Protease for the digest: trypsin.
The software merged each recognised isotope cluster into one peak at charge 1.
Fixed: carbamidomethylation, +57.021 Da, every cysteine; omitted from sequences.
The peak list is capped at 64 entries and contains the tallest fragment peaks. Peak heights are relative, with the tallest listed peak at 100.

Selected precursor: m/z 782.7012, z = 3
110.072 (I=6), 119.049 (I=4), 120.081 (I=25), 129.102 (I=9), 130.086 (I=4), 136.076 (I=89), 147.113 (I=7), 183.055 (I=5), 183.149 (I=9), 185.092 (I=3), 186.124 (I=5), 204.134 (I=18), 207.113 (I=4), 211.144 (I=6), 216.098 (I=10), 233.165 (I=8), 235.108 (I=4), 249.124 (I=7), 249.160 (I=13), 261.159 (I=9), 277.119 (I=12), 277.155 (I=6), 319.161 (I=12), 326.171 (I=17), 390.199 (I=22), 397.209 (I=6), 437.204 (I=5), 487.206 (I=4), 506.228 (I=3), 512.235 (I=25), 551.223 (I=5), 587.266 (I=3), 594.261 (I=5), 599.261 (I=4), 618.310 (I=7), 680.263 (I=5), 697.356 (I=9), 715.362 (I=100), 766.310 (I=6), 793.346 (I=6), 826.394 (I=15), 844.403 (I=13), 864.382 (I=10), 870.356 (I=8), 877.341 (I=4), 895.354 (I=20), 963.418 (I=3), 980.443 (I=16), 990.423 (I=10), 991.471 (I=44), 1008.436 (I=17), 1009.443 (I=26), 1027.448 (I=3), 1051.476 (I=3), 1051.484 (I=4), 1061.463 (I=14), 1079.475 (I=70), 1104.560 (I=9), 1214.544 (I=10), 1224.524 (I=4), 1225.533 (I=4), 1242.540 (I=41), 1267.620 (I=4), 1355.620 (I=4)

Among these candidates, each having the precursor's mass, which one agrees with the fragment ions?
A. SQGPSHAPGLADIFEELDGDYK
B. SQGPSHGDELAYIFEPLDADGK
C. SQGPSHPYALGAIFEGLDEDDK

The answer is B, SQGPSHGDELAYIFEPLDADGK. The counts of b and y ions that match are 3 for A, 18 for B and 3 for C.

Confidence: 99%
Explained peaks:
  110.072 imm. H
  120.081 imm. F
  129.102 y1-H2O
  130.086 y1-NH3
  136.076 imm. Y
  147.113 y1
  183.149 internal PL-CO
  185.092 internal PS
  186.124 y2-H2O
  204.134 y2
  207.113 internal AY-CO
  211.144 internal PL
  216.098 b2
  233.165 internal IF-CO
  235.108 internal AY
  249.124 internal FE-CO
  249.160 internal YI-CO
  261.159 internal IF
  277.119 internal FE
  277.155 internal YI
  319.161 y3
  326.171 internal PLD
  390.199 y4
  397.209 internal PLDA
  512.235 internal PLDAD
  594.261 b6
  618.310 y6
  697.356 y7-H2O
  715.362 y7
  766.310 b8
  826.394 y8-H2O
  844.403 y8
  877.341 b9-H2O
  895.354 b9
  980.443 y18-NH3++
  990.423 b10-H2O
  991.471 y9
  1008.436 b10
  1051.484 a11
  1061.463 b11-H2O
  1079.475 b11
  1104.560 y10
  1214.544 a12
  1224.524 b12-H2O
  1225.533 b12-H2O isotope
  1242.540 b12
  1267.620 y11
  1355.620 b13